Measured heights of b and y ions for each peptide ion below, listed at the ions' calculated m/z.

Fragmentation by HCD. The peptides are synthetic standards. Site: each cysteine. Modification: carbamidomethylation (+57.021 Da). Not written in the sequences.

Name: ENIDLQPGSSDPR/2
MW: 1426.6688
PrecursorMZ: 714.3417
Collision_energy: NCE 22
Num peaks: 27
175.119 1 y1
244.093 9 b2
272.172 31 y2
357.177 7 b3
358.172 1 y7^2+
387.199 1 y3
422.201 1 y8^2+
472.204 8 b4
474.231 2 y4
478.743 1 y9^2+
536.257 1 y10^2+
561.263 1 y5
585.288 12 b5
592.799 2 y11^2+
618.284 2 y6
649.820 1 y12^2+
713.346 29 b6
715.337 100 y7
810.399 1 b7
843.396 17 y8
867.421 1 b8
954.453 1 b9
956.480 5 y9
1041.485 1 b10
1071.506 9 y10
1156.512 4 b11
1184.591 2 y11

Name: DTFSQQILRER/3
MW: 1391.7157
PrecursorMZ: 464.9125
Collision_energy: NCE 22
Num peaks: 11
175.119 1 y1
217.082 13 b2
287.177 1 y4^2+
343.719 1 y5^2+
364.150 1 b3
407.748 2 y6^2+
451.182 1 b4
471.778 7 y7^2+
515.294 53 y8^2+
588.828 100 y9^2+
639.352 2 y10^2+

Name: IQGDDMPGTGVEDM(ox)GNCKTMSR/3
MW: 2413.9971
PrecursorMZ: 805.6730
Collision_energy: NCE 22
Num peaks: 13
242.150 48 b2
299.171 4 b3
414.198 4 b4
529.225 3 b5
660.266 11 b6
750.816 5 y13^2+
801.339 2 y14^2+
829.850 5 y15^2+
878.377 75 y16^2+
943.897 13 y17^2+
1001.410 8 y18^2+
1058.924 6 y19^2+
1087.434 100 y20^2+

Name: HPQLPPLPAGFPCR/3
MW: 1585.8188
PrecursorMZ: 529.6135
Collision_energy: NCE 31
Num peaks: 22
175.119 4 y1
216.605 1 y3^2+
235.119 5 b2
238.634 4 b4^2+
287.161 69 b5^2+
335.150 1 y2
335.687 10 b6^2+
363.178 5 b3
402.695 69 y7^2+
432.202 28 y3
440.756 1 b8^2+
476.262 83 b4
556.289 3 y10^2+
573.314 12 b5
579.271 7 y4
636.292 62 y5
670.367 3 b6
707.329 48 y6
783.451 42 b7
804.382 100 y7
917.466 3 y8
1008.562 2 b10

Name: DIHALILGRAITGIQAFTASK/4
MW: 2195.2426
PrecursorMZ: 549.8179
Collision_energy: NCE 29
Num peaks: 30
147.113 22 y1
229.118 23 b2
234.145 10 y2
277.153 8 y5^2+
305.182 13 y3
312.671 4 y6^2+
366.177 14 b3
376.701 12 y7^2+
406.230 25 y4
417.248 5 b8^2+
437.214 31 b4
482.293 4 b14^3+
512.277 3 y10^2+
524.979 5 b15^3+
530.817 30 b10^2+
548.658 5 b16^3+
549.658 52 y16^3+
553.298 47 y5
587.352 31 y17^3+
587.359 31 b11^2+
624.335 79 y6
637.883 24 b12^2+
656.718 5 y19^3+
663.382 13 b6
666.393 100 b13^2+
722.935 23 b14^2+
752.394 34 y7
786.965 15 b15^2+
822.483 5 b16^2+
1331.779 6 b13

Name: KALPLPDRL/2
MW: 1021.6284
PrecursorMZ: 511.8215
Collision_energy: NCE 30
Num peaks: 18
132.102 1 y1
200.139 8 b2
250.645 1 y4^2+
288.203 8 y2
307.187 1 y5^2+
313.223 36 b3
355.713 10 y6^2+
403.230 1 y3
410.276 1 b4
412.255 13 y7^2+
446.274 1 b8^2+
500.283 15 y4
523.360 3 b5
613.367 5 y5
710.420 100 y6
735.440 1 b7
823.504 15 y7
894.541 16 y8

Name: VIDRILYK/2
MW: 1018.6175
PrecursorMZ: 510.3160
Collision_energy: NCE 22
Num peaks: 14
147.113 57 y1
213.160 18 b2
310.176 56 y2
328.187 13 b3
346.726 13 y5^2+
423.260 19 y3
460.782 14 y7^2+
484.288 4 b4
597.372 6 b5
692.445 18 y5
710.456 85 b6
807.472 43 y6
873.519 100 b7
920.556 4 y7

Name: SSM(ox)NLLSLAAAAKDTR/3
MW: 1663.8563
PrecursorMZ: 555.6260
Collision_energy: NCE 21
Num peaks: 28
175.071 13 b2
175.119 1 y1
276.167 36 y2
295.666 1 y5^2+
322.107 4 b3
331.185 1 y6^2+
366.704 1 y7^2+
391.194 1 y3
402.222 2 y8^2+
436.150 5 b4
458.764 4 y9^2+
502.280 30 y10^2+
549.234 17 b5
558.822 100 y11^2+
590.326 2 y5
615.364 17 y12^2+
661.363 1 y6
662.318 3 b6
672.386 47 y13^2+
695.356 20 b14^2+
732.400 1 y7
745.903 35 y14^2+
749.350 1 b7
789.419 1 y15^2+
803.437 1 y8
862.434 1 b8
933.471 1 b9
1004.508 1 b10

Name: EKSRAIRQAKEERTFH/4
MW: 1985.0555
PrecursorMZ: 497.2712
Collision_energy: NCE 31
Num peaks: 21
156.077 54 y1
280.651 8 y4^2+
303.145 4 y2
345.172 100 y5^2+
345.177 100 b3
409.693 3 y6^2+
421.254 7 b7^2+
495.936 2 y12^3+
509.259 3 y8^2+
520.802 1 b9^2+
528.297 4 b13^3+
561.980 7 b14^3+
572.315 2 b5
573.289 2 y9^2+
576.980 6 y14^3+
584.849 13 b10^2+
611.003 50 b15^3+
619.678 2 y15^3+
649.370 65 b11^2+
713.892 5 b12^2+
818.379 1 y6

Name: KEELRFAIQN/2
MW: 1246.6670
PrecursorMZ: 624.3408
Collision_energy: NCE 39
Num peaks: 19
133.061 67 y1
258.145 26 b2
261.119 36 y2
328.690 6 b5^2+
387.187 11 b3
402.224 5 b6^2+
437.743 51 b7^2+
494.285 29 b8^2+
500.271 7 b4
558.314 11 b9^2+
656.373 33 b5
748.410 17 y6
803.441 19 b6
861.494 42 y7
874.478 100 b7
987.562 87 b8
990.537 77 y8
1115.621 11 b9
1119.579 74 y9